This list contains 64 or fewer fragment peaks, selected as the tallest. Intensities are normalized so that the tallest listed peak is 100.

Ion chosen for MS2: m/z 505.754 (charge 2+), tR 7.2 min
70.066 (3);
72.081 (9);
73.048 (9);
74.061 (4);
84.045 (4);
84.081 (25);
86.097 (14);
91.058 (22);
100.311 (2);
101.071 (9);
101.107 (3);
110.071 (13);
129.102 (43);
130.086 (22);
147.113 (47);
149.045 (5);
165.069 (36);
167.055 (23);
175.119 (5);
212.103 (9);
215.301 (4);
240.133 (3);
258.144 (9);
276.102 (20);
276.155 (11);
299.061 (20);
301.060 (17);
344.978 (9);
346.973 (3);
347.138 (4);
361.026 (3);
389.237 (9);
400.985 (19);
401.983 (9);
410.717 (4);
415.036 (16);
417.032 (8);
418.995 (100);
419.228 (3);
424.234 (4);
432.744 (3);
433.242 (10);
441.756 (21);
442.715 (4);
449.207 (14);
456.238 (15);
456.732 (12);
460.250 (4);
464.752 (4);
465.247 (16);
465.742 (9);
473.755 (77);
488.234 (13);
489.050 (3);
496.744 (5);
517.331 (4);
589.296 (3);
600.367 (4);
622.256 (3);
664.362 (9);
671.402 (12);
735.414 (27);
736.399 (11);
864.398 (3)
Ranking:
  M(+15.99)QAM(+15.99)KLEK 99%
PTMs: oxidation on M1 and oxidation on M4
Molecular formula: C41H75N11O14S2
Intensity explained: 41%
Backbone bonds with an ion: 6 of 7
Species: Nasonia vitripennis
Stretches of unproven order: M1-Q2
Marked peaks: immonium E-H2O 84.045 | immonium K-NH3 84.081 | immonium L/I 86.097 | immonium Q 101.071 | immonium K 101.107 | y1-H2O 129.102 | y1-NH3 130.086 | y1 147.113 | b2-CH4SO 212.103 | y2-H2O 258.144 | b2 276.102 | y2 276.155 | b3 347.138 | y3 389.237 | precursor-CH4SO++ 473.755 | precursor-H2O++ 496.744 | y4 517.331 | y5-CH4SO 600.367 | y5 664.362 | y6 735.414 | b7 864.398

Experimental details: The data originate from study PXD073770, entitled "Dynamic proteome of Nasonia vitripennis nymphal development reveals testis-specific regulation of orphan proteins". Sample species: Nasonia vitripennis. The peptides result from digestion with trypsin. Instrument | Q Exactive HF.